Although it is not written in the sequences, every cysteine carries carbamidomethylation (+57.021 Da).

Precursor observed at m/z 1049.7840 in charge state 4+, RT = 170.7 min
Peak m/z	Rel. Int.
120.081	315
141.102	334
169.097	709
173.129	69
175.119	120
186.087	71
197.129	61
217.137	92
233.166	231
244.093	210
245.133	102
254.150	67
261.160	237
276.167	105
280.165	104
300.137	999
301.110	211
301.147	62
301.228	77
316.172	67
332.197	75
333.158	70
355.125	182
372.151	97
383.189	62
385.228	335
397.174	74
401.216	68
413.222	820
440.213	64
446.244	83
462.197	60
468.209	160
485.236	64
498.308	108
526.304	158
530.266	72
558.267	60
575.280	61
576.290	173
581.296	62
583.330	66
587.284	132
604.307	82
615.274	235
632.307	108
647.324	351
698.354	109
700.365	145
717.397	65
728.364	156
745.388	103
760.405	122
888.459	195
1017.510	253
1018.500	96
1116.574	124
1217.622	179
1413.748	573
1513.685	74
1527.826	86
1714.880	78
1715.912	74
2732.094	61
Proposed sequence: LFANEGIPAMLIGDSLGMTLQGHDSTLPVTVEQIAYHTR (confidence 90%)
Modified residues: none
Molecular formula: C185H295N49O58S2
Calculated monoisotopic mass: 4195.1082 Da
Precursor mass error: -0.3 ppm
Share of listed intensity explained: 75%
Cleavages seen: 18 of 38
Source protein: 3-methyl-2-oxobutanoate hydroxymethyltransferase (panB, B4EUD3)
Taxon: Proteus mirabilis
Precursor neutral mass: 4195.107 Da
Order taken from the database: L1-F2, P8-D24, S25-L27, P28-V29
Peaks accounted for:
175.12  y(1)
276.17  y(2)
413.22  y(3)
576.29  y(4)
647.32  y(5)
760.41  y(6)
888.46  y(7)
1017.51  y(8)
1116.57  y(9)
1217.62  y(10)
1413.75  y(12)
1714.88  y(15)
261.16  b(2)
332.20  b(3)
446.24  b(4)
575.28  b(5)
632.31  b(6)
745.39  b(7)
558.27  y(4)-H2O
615.27  b(6)-NH3
728.36  b(7)-NH3
233.17  a(2)
604.31  a(6)
717.40  a(7)
141.10  PA-CO internal
169.10  PA internal
186.09  AN internal
197.13  PV internal
217.14  ML-CO internal
244.09  NE internal
245.13  ML internal
300.14  PAM internal
333.16  FAN internal
372.15  ANEG internal
462.20  FANE internal
526.30  PAMLI internal
583.33  PAMLIG internal
120.08  F immonium

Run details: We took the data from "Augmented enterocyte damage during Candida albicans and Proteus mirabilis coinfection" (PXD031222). The study covers Candida albicans and Proteus mirabilis HI4320. Sample conditions: strain: HI4320; medium: KBM cell culture medium; treatment: none (unconditioned medium); time: 5 h. Protease for the digest: trypsin. The peptides were measured on Q Exactive HF.